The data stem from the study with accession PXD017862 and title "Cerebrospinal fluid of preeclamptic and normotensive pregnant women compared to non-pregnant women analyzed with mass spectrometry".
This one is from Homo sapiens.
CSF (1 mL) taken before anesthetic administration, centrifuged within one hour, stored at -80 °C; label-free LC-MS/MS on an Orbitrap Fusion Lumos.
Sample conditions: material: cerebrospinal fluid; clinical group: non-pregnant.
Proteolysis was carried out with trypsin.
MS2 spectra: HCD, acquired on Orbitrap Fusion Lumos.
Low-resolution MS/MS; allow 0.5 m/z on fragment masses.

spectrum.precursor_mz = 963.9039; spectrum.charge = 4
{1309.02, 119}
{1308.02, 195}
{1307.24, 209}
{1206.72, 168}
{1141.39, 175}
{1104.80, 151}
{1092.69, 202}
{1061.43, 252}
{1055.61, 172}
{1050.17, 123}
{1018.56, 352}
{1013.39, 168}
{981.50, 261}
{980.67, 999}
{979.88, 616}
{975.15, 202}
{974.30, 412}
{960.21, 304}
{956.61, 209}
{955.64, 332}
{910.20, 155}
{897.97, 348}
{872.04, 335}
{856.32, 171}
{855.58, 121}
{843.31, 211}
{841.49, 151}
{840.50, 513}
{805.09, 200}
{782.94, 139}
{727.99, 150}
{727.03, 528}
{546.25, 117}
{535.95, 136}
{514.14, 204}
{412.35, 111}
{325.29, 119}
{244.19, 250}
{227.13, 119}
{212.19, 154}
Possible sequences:
#1 DQGNQEQDPNISN[+0.9840]GEEEEEKEPGEVGTHNDNQER, 40%
#2 DQGNQEQ[+0.9840]DPNISNGEEEEEKEPGEVGTHNDNQER, 10%
#3 DQGNQ[+0.9840]EQDPNISNGEEEEEKEPGEVGTHNDNQER, 10%
#4 DQGN[+0.9840]QEQDPNISNGEEEEEKEPGEVGTHNDNQER, 10%
Too few site-determining ions to place the modification firmly.
Fragment assignments (first sequence):
| m/z | ion |
|---|---|
| 727.03 | y13++ |
| 1018.56 | y27+++ |
| 872.04 | y23+++ |
| 1061.43 | y28+++ |
| 244.19 | b2 |
| 843.31 | y22+++ |
| 1013.39 | y8 |
| 1206.72 | y21++ |
| 535.95 | y9++ |
| 855.58 | y15++ |
| 227.13 | b2-NH3 |
| 546.25 | y4 |